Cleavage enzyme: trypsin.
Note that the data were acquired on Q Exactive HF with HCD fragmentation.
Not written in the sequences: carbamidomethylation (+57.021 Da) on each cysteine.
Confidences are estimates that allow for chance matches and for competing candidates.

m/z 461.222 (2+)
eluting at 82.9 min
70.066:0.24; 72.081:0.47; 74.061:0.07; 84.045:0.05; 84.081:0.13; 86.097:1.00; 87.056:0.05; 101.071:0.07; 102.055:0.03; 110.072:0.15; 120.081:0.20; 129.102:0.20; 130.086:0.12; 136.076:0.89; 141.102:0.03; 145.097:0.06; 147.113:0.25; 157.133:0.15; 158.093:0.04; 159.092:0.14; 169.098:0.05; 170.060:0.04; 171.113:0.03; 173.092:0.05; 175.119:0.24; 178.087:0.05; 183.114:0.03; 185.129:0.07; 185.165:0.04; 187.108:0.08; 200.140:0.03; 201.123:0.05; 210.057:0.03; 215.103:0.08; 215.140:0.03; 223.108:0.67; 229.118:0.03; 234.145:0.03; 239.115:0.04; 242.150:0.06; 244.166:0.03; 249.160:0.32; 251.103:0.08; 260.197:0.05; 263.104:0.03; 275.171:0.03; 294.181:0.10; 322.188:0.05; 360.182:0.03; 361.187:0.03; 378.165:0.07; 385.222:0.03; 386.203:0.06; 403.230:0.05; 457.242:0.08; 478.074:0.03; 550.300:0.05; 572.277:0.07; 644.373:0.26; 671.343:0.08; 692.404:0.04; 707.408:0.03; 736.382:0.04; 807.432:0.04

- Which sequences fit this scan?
  #1 SYVDYFK [98%]

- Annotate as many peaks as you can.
  147.113 (y1) | 294.181 (y2) | 457.242 (y3) | 572.277 (y4) | 671.343 (y5) | 251.103 (b2) | 129.102 (y1-H2O) | 130.086 (y1-NH3) | 223.108 (a2) | 378.165 (int(YVD)) | 72.081 (immonium V) | 84.081 (immonium K-NH3) | 120.081 (immonium F) | 136.076 (immonium Y)

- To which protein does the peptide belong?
  Piezo-type mechanosensitive ion channel component 1 (pezo-1, A0A061ACU2, Caenorhabditis elegans), residues 1157 to 1163.

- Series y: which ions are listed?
  y1, y2, y3, y4 and y5.